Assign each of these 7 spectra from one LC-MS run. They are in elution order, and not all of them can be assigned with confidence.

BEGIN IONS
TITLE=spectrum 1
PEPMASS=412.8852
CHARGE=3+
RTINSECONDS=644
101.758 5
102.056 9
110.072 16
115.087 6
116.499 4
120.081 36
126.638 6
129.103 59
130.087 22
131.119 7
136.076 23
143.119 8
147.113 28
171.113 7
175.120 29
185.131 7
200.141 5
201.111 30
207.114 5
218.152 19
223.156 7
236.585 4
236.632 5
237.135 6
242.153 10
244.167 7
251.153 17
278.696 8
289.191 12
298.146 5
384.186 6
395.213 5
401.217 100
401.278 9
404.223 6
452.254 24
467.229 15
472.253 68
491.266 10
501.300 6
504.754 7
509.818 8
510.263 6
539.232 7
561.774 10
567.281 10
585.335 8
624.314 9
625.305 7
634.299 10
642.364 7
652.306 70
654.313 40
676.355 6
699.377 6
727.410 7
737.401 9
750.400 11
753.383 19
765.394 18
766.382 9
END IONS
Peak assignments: 175.120: y1, 401.217: y3, 201.111: y3²⁺, 472.253: y4, 236.632: y4²⁺, 585.335: y5, 642.364: y6, 699.377: y7, 251.153: b2, 467.229: b4, 298.146: b6²⁺, 652.306: b7, 765.394: b8, 384.186: y3-NH3, 753.383: y8-NH3, 634.299: b7-H2O, 223.156: a2, 624.314: a7, 737.401: a8, 143.119: internal GL-CO, 171.113: internal GL, 185.131: internal LA, 242.153: internal GLA, 102.056: immonium E, 110.072: immonium H
Top candidate: HLSEAGGLAPER
Estimated probability: 99%

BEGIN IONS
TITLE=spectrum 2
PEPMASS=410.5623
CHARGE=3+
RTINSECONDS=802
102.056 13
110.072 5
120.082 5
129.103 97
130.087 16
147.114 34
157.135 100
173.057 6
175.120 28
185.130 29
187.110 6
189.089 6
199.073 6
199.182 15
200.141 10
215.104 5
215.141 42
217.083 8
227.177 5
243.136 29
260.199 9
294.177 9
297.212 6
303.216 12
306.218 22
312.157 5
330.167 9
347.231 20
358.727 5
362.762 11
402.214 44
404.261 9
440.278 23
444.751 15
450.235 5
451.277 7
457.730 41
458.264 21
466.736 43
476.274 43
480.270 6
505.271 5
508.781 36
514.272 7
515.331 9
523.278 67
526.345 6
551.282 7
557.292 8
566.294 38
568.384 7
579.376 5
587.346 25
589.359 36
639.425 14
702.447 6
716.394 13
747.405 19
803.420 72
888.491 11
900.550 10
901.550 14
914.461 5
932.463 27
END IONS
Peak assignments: 175.120: y1, 303.216: y2, 440.278: y3, 587.346: y4, 294.177: y4²⁺, 716.394: y5, 803.420: y6, 402.214: y6²⁺, 932.463: y7, 466.736: y7²⁺, 523.278: y8²⁺, 185.130: b2, 914.461: y7-H2O, 457.730: y7-H2O²⁺, 514.272: y8-H2O²⁺, 157.135: a2, 189.089: internal ES-CO, 199.073: internal ES-H2O, 199.182: internal LL-CO, 215.141: internal LE-CO, 217.083: internal ES, 227.177: internal LL, 243.136: internal LE, 312.157: internal LES-H2O, 330.167: internal LES, 102.056: immonium E, 110.072: immonium H, 120.082: immonium F
Top candidate: ALLESEFHKR
Estimated probability: 99%

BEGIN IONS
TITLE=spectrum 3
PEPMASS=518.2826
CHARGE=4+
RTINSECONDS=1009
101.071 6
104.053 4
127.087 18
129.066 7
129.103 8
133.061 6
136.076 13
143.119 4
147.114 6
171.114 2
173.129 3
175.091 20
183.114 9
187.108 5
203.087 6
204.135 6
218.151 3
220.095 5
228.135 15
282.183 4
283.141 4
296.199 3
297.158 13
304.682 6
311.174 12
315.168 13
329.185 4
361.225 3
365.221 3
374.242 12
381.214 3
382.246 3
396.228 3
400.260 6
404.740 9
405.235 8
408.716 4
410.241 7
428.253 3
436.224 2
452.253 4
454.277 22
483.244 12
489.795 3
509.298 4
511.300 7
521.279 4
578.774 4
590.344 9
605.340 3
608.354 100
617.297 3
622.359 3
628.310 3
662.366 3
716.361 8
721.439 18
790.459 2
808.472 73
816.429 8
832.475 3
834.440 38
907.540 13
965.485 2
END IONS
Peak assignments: 147.114: y1, 171.114: b2, 578.774: b11²⁺, 628.310: b12²⁺, 129.103: y1-H2O, 143.119: a2
Top candidate: AVDHEIEGPHAVIGADLAKK
Estimated probability: 60%
Probable co-eluting peptide: GAVSLPHGLGK/2 at m/z 518.30, with 129.066: b2, 204.135: y2, 228.135: b3, 315.168: b4, 374.242: y4, 428.253: b5, 511.300: y5, 608.354: y6, 662.366: b7, 721.439: y7, 808.472: y8, 907.540: y9

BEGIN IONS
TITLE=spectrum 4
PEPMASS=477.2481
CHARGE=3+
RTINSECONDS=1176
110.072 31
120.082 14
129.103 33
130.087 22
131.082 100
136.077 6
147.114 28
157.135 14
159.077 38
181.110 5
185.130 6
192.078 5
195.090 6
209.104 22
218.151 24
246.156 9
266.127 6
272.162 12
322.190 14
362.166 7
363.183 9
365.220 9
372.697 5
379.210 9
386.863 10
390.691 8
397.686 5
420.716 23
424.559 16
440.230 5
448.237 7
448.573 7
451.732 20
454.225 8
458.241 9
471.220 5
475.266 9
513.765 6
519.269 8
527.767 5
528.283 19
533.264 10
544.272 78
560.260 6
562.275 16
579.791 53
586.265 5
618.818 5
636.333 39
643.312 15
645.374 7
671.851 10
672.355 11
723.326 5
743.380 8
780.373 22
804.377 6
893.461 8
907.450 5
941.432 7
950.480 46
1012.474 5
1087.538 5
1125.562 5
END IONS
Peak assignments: 147.114: y1, 218.151: y2, 365.220: y3, 528.283: y4, 643.312: y5, 780.373: y6, 390.691: y6²⁺, 893.461: y7, 950.480: y8, 1087.538: y9, 544.272: y9²⁺, 579.791: y10²⁺, 386.863: y10³⁺, 636.333: y11²⁺, 424.559: y11³⁺, 671.851: y12²⁺, 448.237: y12³⁺, 159.077: b2, 272.162: b3, 451.732: b9²⁺, 533.264: b10²⁺, 129.103: y1-H2O, 130.087: y1-NH3, 519.269: b6-H2O, 131.082: a2, 157.135: internal AL-CO, 181.110: internal AH-CO, 185.130: internal AL, 195.090: internal HG, 209.104: internal AH, 266.127: internal AHG, 322.190: internal LAH, 379.210: internal LAHG, 110.072: immonium H, 120.082: immonium F, 136.077: immonium Y, 448.573: y12³⁺+i, 672.355: y12²⁺+i
Top candidate: SALAHGIHDYFAK
Estimated probability: 99%

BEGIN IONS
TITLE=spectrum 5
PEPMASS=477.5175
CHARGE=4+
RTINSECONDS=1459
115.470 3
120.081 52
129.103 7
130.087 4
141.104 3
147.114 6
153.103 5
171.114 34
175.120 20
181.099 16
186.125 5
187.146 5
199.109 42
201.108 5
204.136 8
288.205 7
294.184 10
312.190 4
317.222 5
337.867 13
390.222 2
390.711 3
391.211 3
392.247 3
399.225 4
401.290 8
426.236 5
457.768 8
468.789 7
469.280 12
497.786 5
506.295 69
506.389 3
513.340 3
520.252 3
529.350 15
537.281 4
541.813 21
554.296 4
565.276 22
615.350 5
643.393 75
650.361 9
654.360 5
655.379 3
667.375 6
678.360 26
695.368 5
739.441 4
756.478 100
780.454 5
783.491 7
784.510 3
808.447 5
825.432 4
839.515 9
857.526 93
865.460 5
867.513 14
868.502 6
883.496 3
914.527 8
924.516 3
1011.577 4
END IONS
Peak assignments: 147.114: y1, 204.136: y2, 317.222: y3, 513.340: y5, 783.491: y7, 392.247: y7²⁺, 914.527: y8, 457.768: y8²⁺, 1011.577: y9, 506.295: y9²⁺, 337.867: y9³⁺, 541.813: y10²⁺, 615.350: y11²⁺, 565.276: b5, 678.360: b6, 825.432: b7, 129.103: y1-H2O, 130.087: y1-NH3, 186.125: y2-H2O, 497.786: y9-NH3²⁺, 537.281: a5, 650.361: a6, 695.368: internal PMNRPV, 120.081: immonium F
Top candidate: IEHANIFAPMNRPVLGK
Estimated probability: 99%
Probable co-eluting peptide: PTINQLIR/2 at m/z 477.79, with 175.120: y1, 199.109: b2, 288.205: y2, 401.290: y3, 426.236: b4, 529.350: y4, 554.296: b5, 643.393: y5, 756.478: y6, 857.526: y7

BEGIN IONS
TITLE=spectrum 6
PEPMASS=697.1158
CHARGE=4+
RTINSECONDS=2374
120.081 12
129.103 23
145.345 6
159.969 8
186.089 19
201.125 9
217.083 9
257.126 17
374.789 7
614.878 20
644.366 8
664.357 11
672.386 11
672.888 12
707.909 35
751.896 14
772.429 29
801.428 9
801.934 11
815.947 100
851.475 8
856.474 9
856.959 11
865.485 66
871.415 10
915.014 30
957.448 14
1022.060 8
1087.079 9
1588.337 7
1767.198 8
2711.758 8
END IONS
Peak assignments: 614.878: y10²⁺, 672.386: y11²⁺, 707.909: y12²⁺, 772.429: y13²⁺, 815.947: y14²⁺, 865.485: y15²⁺, 915.014: y16²⁺, 1022.060: y18²⁺, 186.089: b2, 257.126: b3, 129.103: y1-H2O, 856.474: y15-H2O²⁺, 856.959: y15-NH3²⁺, 217.083: internal SE, 672.888: y11²⁺+i
Top candidate: GQAVEEEDVVVSEADIESVIERVRK
Estimated probability: 90%

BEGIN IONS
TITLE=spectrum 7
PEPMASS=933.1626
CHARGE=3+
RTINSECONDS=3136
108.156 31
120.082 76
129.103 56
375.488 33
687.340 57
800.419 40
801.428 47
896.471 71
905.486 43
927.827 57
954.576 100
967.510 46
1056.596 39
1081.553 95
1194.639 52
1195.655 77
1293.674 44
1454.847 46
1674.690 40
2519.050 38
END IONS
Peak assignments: 896.471: y8, 967.510: y9, 1081.553: y10, 1194.639: y11, 687.340: b6, 800.419: b7, 120.082: immonium F
Top candidate: DENTKVIVSEFNKVINAFMVSGVTR
Estimated probability: 90%

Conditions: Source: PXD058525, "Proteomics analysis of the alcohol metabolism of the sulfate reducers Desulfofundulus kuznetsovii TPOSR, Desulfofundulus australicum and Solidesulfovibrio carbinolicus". Protease: trypsin. Data were collected with HCD fragmentation on Orbitrap Exploris 480.